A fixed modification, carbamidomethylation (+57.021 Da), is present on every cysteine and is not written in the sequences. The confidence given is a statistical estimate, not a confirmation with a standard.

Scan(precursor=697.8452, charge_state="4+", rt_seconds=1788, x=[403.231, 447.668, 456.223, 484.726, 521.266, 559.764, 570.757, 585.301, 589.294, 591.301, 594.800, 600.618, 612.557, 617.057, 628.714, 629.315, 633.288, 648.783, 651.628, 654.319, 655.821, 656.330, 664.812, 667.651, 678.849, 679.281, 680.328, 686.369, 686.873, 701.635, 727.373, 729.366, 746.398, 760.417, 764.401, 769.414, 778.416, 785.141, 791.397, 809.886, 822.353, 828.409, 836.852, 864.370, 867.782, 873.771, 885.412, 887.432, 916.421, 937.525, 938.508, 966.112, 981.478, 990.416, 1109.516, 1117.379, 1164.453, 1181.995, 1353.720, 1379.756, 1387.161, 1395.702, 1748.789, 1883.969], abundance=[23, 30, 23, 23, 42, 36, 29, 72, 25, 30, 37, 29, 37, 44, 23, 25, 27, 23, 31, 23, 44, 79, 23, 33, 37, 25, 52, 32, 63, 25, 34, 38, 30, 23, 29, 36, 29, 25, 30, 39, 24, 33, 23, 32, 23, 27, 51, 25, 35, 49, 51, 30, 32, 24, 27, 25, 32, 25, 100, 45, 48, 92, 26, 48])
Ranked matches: {"GNPGSHFCGGT(-18.01)LIHPSFVLTAAHCLR": 0.15, "GNPGSHFCGGTLIHPS(-18.01)FVLTAAHCLR": 0.10, "GNPGS(-18.01)HFCGGTLIHPSFVLTAAHCLR": 0.10}
The doubt is over which residue is modified.
Assigned peaks (first sequence):
y4 585.301
y5 656.330
y6 727.373
y7 828.409
y12++ 686.369
b17 1748.789
b19+++ 654.319
y11-NH3++ 629.315
y12-H2O 1353.720

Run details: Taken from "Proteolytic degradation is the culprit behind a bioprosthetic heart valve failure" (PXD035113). Material from Homo sapiens was analysed. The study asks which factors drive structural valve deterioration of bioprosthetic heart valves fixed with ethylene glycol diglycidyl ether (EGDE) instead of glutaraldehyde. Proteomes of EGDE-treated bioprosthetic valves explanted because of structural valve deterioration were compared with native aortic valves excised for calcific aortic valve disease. Proteins were proteolysed with trypsin. Mass spectrometer: maXis.